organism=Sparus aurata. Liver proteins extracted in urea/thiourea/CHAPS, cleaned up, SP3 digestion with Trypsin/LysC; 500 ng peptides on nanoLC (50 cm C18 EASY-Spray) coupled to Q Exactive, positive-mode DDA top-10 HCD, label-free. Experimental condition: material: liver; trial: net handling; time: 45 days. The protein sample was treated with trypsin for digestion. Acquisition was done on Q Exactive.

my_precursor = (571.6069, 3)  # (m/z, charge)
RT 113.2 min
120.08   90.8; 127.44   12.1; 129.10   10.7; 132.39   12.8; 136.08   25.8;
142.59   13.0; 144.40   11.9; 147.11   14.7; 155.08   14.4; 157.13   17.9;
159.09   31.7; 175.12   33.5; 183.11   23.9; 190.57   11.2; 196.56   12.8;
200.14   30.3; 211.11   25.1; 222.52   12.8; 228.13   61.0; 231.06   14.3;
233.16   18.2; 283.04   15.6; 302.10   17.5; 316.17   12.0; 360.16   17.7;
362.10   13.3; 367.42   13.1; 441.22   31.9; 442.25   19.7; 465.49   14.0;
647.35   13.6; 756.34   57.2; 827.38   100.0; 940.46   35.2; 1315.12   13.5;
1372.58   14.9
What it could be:
#1 INLADDMLAWEHER, near certain
Formula: C74H113N21O24S | Monoisotopic mass: 1711.7988 Da | Error: +0.0 ppm | Explained intensity: 54% | Bond coverage: 6 of 13 | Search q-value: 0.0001
Peak annotations: Imm-W 159.09 | y1 175.12 | a2 200.14 | b2-NH3 211.11 | b2 228.13 | int. DD 231.06 | int. ADD 302.10 | int. MLA 316.17 | int. DML 360.16 | int. DDM 362.10 | y3 441.22 | y5 756.34 | y6 827.38 | y7 940.46